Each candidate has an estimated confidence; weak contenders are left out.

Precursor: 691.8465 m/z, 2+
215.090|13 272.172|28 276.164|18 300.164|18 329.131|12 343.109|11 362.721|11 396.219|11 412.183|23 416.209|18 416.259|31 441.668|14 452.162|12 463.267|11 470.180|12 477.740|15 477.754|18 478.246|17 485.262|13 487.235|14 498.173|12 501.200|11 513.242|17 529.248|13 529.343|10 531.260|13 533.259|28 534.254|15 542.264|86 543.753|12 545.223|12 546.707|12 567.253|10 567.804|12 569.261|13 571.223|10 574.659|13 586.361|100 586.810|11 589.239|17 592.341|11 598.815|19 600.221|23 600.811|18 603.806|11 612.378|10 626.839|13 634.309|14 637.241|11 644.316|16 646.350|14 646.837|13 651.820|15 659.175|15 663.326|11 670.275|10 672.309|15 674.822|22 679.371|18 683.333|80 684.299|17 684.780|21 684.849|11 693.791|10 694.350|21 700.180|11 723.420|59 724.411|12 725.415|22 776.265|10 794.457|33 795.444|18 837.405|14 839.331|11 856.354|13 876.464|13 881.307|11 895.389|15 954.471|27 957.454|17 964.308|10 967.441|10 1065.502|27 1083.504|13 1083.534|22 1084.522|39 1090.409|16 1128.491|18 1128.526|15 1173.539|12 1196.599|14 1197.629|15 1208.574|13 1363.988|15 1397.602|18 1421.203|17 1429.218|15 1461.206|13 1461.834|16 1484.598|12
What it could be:
* WIEC[Carbamidomethyl]AHGIGAIR 99%
Modified residues: carbamidomethylation on C4; Precursor mass error: -10.1 ppm; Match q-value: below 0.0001; Measured neutral mass: 1381.678 Da
Peaks accounted for:
272.172: a2
300.164: b2
416.259: y4
477.754: y9^2
498.173: internal-EC[Carbamidomethyl]AH
529.343: y5
533.259: y10-18^2
542.264: y10^2
571.223: b4-18
586.361: y6
589.239: b4
598.815: y11^2
683.333: precursor-17^2
723.420: y7
794.457: y8
954.471: y9
967.441: b8
1065.502: y10-18
1083.534: y10
1196.599: y11
1208.574: b11

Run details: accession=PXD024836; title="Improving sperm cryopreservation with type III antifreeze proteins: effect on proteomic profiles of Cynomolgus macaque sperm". Sample details: organism: Macaca fascicularis; material: sperm. Proteolysis: trypsin. Run on timsTOF Pro.